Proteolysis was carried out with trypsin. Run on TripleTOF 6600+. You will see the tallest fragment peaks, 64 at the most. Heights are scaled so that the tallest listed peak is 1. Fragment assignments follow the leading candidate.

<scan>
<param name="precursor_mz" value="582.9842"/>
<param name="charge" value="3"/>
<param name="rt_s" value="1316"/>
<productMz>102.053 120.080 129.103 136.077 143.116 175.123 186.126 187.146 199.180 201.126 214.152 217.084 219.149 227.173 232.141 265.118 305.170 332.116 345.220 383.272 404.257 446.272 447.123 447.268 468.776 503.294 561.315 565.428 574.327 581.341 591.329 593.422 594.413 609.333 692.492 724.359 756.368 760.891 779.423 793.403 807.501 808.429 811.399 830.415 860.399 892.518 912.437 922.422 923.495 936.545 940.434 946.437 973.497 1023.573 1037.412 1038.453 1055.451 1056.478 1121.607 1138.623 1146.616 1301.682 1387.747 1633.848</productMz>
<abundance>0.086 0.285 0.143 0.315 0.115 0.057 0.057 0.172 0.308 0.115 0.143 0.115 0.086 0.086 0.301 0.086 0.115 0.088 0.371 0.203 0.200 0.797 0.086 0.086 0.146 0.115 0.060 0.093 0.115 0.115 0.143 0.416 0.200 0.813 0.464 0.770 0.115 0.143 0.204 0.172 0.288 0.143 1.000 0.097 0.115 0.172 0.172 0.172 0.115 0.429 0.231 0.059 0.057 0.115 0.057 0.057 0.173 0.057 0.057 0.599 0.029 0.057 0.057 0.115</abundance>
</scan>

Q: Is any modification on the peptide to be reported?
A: No modifications to list.

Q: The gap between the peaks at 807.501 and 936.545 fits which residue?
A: The step is 129.044; glutamate (E) has residue mass 129.043 and matches it.

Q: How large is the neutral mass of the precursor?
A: Result 1745.931 Da; calc: (m/z − 1.00728) × 3.

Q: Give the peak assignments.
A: 811.399 -> y7, 609.333 -> y5, 446.272 -> y4, 724.359 -> y6, 1138.623 -> b10, 692.492 -> b6, 936.545 -> b8, 593.422 -> b5, 345.220 -> y3, 136.077 -> imm(Y), 199.180 -> a2, 232.141 -> y2, 807.501 -> b7, 940.434 -> y8, 383.272 -> b3, 404.257 -> b7^2, 1055.451 -> y9, 922.422 -> y8-18, 468.776 -> b8^2, 591.329 -> y5-18, 760.891 -> y13^2, 808.429 -> y14-18^2, 305.170 -> y5^2, 503.294 -> b9-18^2, 1023.573 -> b9, 1633.848 -> y14, 227.173 -> b2, 265.118 -> internal YT, 1038.453 -> y9-17, 1301.682 -> b11

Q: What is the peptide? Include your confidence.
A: ILRPLVDESDYTLGR (secure, 99%)